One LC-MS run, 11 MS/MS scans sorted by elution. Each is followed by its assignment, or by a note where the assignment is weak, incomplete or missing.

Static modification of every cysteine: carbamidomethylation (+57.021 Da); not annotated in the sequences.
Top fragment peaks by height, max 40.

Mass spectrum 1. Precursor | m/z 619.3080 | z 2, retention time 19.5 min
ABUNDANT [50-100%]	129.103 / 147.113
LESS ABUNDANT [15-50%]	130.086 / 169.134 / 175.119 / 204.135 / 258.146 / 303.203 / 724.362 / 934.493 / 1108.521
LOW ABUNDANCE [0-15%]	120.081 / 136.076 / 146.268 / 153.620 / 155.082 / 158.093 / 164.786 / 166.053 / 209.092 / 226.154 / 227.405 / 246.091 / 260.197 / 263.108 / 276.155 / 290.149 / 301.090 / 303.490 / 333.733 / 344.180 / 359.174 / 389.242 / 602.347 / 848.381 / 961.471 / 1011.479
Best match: KPGEDASYLEK selected as M+1 - 0.99
Explained intensity: 48%
Observed mass: 1236.601 Da (M+1 peak)
Labelled peaks: 129.103 is y1-H2O, 130.086 is y1-NH3, 136.076 is immonium Y, 147.113 is y1, 226.154 is b2, 258.146 is y2-H2O, 276.155 is y2, 389.242 is y3, 848.381 is b8, 961.471 is b9, 1011.479 is y9, 1108.521 is y10

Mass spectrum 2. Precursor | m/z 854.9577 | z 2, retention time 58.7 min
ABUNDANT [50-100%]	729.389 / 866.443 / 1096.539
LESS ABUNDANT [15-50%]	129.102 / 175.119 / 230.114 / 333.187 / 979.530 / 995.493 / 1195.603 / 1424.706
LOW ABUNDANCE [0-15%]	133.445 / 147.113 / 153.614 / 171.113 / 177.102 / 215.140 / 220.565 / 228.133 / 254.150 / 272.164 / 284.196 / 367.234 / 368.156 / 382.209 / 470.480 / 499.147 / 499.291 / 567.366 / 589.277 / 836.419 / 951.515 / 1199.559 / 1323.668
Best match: IGITQVTEHPALDSAR selected as M+1 - 0.99
Explained intensity: 74%
Observed mass: 1707.901 Da (M+1 peak)
Labelled peaks: 171.113 is b2, 175.119 is y1, 215.140 is int IT, 228.133 is int QV, 230.114 is int TQ, 284.196 is b3, 333.187 is y3, 367.234 is b4-H2O, 368.156 is int TEH, 729.389 is y7, 866.443 is y8, 979.530 is b9, 995.493 is y9, 1096.539 is y10, 1195.603 is y11, 1323.668 is y12, 1424.706 is y13

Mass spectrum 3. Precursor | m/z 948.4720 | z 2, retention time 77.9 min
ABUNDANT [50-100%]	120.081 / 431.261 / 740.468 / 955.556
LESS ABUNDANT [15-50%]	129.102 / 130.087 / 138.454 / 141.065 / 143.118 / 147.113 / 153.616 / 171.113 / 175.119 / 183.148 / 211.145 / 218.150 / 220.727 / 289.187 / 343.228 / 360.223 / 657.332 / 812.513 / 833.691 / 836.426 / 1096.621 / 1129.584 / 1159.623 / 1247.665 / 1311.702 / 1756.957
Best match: GLFSNESGM[Oxidation]GSAPIVAAAAK selected as M+2 - 0.80 or GLFSN[Deamidated]ESGM[Oxidation]GSAPIVAAAAK selected as M+1 - 0.10
Either deamidation, or the instrument picked a heavier isotope.
Observed mass: 1894.929 Da (M+2 peak)
Labelled peaks (first sequence): 120.081 is immonium F, 129.102 is y1-H2O, 130.087 is y1-NH3, 143.118 is a2, 147.113 is y1, 171.113 is b2, 183.148 is int PI-CO, 211.145 is int PI, 218.150 is y2, 289.187 is y3, 360.223 is y4, 431.261 is y5, 740.468 is y8, 955.556 is y11, 1159.623 is y13

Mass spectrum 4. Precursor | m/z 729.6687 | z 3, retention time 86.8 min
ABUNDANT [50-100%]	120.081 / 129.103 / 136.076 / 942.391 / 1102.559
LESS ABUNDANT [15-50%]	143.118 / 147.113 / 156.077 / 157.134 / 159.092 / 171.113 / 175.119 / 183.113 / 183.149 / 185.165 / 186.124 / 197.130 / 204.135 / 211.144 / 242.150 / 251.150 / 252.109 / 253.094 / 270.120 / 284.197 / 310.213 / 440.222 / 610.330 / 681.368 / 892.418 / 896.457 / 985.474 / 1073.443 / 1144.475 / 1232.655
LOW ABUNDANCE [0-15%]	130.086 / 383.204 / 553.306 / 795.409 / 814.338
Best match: LHNASCMAGMAFTNAGLGINH - 0.99
Explained intensity: 57%
Observed mass: 2185.984 Da
Labelled peaks: 120.081 is immonium F, 143.118 is int GL-CO, 156.077 is y1, 171.113 is int GL, 242.150 is int AGL, 251.150 is b2, 252.109 is y2-H2O, 253.094 is y2-NH3, 270.120 is y2, 284.197 is int LGI, 383.204 is y3, 440.222 is y4, 553.306 is y5, 610.330 is y6, 681.368 is y7, 795.409 is y8, 814.338 is b7, 896.457 is y9, 942.391 is b9, 1144.475 is b11

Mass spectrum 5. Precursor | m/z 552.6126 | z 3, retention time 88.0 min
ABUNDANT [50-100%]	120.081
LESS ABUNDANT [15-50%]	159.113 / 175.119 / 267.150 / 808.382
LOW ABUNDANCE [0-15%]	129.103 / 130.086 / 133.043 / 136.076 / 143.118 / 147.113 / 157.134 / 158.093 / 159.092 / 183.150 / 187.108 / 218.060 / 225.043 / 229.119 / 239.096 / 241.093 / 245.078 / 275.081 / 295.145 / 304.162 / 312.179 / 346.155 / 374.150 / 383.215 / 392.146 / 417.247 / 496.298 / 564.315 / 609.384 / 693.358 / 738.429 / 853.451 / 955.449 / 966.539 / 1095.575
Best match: SVCGGVELDEILAHR selected as M+1 - 0.99
Explained intensity: 34%
Observed mass: 1654.816 Da (M+1 peak)
Labelled peaks: 133.043 is immonium C(cam), 158.093 is y1-NH3, 159.113 is a2, 175.119 is y1, 187.108 is b2, 275.081 is int CGG, 312.179 is y2, 374.150 is int VCGG, 383.215 is y3, 496.298 is y4, 609.384 is y5, 738.429 is y6, 853.451 is y7, 966.539 is y8, 1095.575 is y9

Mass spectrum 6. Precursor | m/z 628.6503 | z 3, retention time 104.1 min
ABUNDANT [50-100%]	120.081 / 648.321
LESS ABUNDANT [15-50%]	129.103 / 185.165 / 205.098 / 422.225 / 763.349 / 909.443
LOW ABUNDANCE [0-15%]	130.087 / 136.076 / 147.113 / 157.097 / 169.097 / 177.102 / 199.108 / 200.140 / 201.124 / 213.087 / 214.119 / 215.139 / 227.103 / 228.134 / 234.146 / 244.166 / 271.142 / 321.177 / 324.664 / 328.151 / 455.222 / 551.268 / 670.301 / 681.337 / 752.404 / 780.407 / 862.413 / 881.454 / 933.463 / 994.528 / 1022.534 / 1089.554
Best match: unknown
Observed mass: 1882.929 Da

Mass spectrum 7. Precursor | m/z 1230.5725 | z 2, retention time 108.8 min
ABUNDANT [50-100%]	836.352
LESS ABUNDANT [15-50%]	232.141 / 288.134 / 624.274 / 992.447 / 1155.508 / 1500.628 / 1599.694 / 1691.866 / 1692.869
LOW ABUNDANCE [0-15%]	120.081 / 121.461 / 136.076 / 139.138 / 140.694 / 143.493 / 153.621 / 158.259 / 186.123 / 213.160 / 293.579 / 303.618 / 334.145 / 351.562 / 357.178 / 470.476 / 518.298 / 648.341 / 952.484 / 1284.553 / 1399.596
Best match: FGTVLENVVTDEYGVPDYNDGR selected as M+1 - 0.90
Explained intensity: 68%
Observed mass: 2459.130 Da (M+1 peak)
Labelled peaks: 120.081 is immonium F, 136.076 is immonium Y, 213.160 is int VL, 232.141 is y2, 288.134 is b3-H2O, 357.178 is int LEN, 518.298 is b5, 624.274 is y5, 836.352 is y7, 992.447 is y9, 1155.508 is y10, 1284.553 is y11, 1500.628 is y13, 1599.694 is y14

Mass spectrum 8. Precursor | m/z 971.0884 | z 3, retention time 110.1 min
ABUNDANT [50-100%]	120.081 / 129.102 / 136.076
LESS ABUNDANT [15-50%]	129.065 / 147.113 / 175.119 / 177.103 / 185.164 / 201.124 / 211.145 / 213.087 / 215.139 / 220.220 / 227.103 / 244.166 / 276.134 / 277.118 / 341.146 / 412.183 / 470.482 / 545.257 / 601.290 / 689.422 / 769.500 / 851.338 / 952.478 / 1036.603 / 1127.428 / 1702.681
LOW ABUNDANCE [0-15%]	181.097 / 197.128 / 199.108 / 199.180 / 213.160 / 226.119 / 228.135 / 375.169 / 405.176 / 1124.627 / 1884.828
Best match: AGFETLVEAGYAPENAYFECM[Oxidation]HEMK selected as M+1 - 0.65 or AGFETLVEAGYAPENAYFECMHEM[Oxidation]K selected as M+1 - 0.25
The site of the modification is ambiguous.
Observed mass: 2910.243 Da (M+1 peak)
Labelled peaks (first sequence): 120.081 is immonium F, 129.065 is b2, 129.102 is y1-H2O, 136.076 is immonium Y, 147.113 is y1, 276.134 is b3, 341.146 is int PEN, 405.176 is b4, 412.183 is int APEN, 601.290 is b6-H2O, 1127.428 is y8

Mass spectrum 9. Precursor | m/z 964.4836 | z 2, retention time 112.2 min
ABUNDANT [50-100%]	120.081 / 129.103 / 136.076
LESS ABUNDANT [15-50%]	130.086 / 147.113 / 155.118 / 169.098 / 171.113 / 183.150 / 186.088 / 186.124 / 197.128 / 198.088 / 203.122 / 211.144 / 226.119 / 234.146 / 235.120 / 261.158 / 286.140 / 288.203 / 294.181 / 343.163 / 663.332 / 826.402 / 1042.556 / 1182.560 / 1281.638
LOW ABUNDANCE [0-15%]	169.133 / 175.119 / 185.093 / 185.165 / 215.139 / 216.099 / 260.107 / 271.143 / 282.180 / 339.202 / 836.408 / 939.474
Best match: VMQSSIVNEIYNSLDSK selected as M+1 - 0.90
Explained intensity: 39%
Observed mass: 1926.953 Da (M+1 peak)
Labelled peaks: 129.103 is y1-H2O, 130.086 is y1-NH3, 136.076 is immonium Y, 147.113 is y1, 203.122 is a2, 234.146 is y2, 343.163 is int VNE, 663.332 is y6, 826.402 is y7, 939.474 is y8, 1182.560 is y10, 1281.638 is y11

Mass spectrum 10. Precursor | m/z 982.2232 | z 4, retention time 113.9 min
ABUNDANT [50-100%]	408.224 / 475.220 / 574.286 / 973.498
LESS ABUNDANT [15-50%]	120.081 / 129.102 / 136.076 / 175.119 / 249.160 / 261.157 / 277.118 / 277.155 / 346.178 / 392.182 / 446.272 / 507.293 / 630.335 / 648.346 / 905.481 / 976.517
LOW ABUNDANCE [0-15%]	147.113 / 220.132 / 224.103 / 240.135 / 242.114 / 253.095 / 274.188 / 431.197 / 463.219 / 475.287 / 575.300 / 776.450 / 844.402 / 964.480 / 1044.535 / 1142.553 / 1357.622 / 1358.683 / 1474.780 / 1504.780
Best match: IYDAMLHDGLIDSFNNYHMGITAENIAEKW[Oxidation]GITR selected as M+1 - 0.90
Explained intensity: 39%
Observed mass: 3924.864 Da (M+1 peak)
Labelled peaks: 120.081 is immonium F, 136.076 is immonium Y, 175.119 is y1, 249.160 is a2, 277.155 is b2, 392.182 is b3, 431.197 is int DAML, 446.272 is y4, 463.219 is b4, 630.335 is y5-H2O, 648.346 is y5, 776.450 is y6, 844.402 is b7, 905.481 is y7, 976.517 is y8, 1504.780 is y13

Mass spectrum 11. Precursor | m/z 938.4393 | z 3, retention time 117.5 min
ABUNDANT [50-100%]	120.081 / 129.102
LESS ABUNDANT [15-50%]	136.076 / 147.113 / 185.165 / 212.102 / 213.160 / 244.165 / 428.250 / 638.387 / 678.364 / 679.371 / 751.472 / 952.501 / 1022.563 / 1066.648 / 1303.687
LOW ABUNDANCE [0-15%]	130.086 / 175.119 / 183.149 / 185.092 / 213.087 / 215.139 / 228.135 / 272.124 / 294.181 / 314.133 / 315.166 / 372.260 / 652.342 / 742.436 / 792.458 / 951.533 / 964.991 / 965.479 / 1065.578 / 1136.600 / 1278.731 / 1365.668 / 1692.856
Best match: GHGPSWGNSLFEDNAEYGLGM[Oxidation]FLAVK selected as M+1 - 0.55 or something else - 0.45
Observed mass: 2812.296 Da (M+1 peak)
Labelled peaks: 120.081 is immonium F, 129.102 is y1-H2O, 130.086 is y1-NH3, 136.076 is immonium Y, 147.113 is y1, 951.533 is y9

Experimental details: Cell pellets lysed by bead beating in TEAB/NaDOC/B-PER, TCA precipitation, reduction, alkylation, trypsin digestion, HLB SPE; nanoLC C18 (EASY-nLC 1200) with Q Exactive Plus Orbitrap, DDA top 10, label-free quantification. The peptides result from digestion with trypsin. Fragmentation was carried out by HCD.